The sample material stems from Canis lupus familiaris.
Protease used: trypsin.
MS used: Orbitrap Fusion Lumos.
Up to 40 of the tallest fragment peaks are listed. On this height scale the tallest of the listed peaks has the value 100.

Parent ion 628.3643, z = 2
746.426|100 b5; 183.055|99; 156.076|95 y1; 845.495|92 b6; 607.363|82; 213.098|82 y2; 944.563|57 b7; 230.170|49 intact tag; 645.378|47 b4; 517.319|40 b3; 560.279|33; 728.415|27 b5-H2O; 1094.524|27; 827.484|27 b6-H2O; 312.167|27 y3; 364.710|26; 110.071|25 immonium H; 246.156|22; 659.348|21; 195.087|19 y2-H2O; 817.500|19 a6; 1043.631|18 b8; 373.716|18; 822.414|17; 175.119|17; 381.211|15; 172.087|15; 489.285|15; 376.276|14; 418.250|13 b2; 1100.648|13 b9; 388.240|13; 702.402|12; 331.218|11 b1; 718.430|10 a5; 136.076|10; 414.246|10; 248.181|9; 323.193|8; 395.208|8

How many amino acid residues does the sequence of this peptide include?
The peptide has 10 residues.

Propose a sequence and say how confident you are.
[+229.1629]-TSVQTVVVGH [99%]

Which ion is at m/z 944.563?
For m/z 944.563, the assignment is b7: the first 7 residues (TSVQTVV), charge 1+.

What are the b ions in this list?
b1, b2, b3, b4, b5, b6, b7, b8 and b9.

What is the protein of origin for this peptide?
Basement membrane-specific heparan sulfate proteoglycan core protein (HSPG2, A0A8C0RAX9), residues 3446 to 3455; number of other genes with the same peptide: 1.